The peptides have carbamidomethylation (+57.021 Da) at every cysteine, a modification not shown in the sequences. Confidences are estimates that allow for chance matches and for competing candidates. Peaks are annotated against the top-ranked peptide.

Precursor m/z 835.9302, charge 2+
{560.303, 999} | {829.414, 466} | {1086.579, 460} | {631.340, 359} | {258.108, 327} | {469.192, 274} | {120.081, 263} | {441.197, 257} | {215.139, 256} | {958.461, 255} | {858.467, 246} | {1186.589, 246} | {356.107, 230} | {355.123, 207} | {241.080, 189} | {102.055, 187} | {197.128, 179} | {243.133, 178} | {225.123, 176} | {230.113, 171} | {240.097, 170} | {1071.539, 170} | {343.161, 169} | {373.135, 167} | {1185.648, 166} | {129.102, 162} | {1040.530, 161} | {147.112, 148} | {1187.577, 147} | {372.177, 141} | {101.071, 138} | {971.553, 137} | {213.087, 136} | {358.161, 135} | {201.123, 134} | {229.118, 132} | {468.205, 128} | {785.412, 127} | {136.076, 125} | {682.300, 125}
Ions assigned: {"y1 +K": 147.112, "y6": 560.303, "y7 +A": 631.340, "y9 +NL": 858.467, "y10 +I": 971.553, "y11 +D": 1086.579, "y12 +V": 1185.648, "b2 +QE": 258.108, "b3 +D": 373.135, "b9": 1040.530, "y1-H2O": 129.102, "y2-NH3": 201.123, "b2-H2O": 240.097, "b2-NH3": 241.080, "b3-H2O": 355.123, "b3-NH3": 356.107, "b4-H2O": 468.205, "b4-NH3": 469.192, "b6-H2O": 682.300, "a1": 101.071, "a2": 230.113, "int(DL)": 229.118, "int(DIN)": 343.161, "int(EDL)": 358.161, "immonium E": 102.055}
Peptide call: QEDLVDINLAPSSAAK (99%)
Modifications: none
Molecular formula: C71H119N19O27
Theoretical neutral mass: 1669.8523 Da
Share of listed intensity explained: 65%
Cleavages seen: 9 of 15
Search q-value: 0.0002
Protein: Uncharacterized protein (D9Q98_004866, A0A9D4YWH6)
Residues: 182-197
Likely interfering peptide: EIEIDIEPNDTVQR (2+, m/z 835.91): b2 243.133, b3 372.177, y7 829.414, y8 958.461, y9 1071.539

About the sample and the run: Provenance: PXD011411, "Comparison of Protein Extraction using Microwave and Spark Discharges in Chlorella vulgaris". The sample analysed here came from Chlorella vulgaris. Conditions of this sample: material: whole cells; treatment: spark discharge; extract: pellet; time: directly processed. Protease: trypsin. Instrument = Q Exactive; fragmentation = HCD.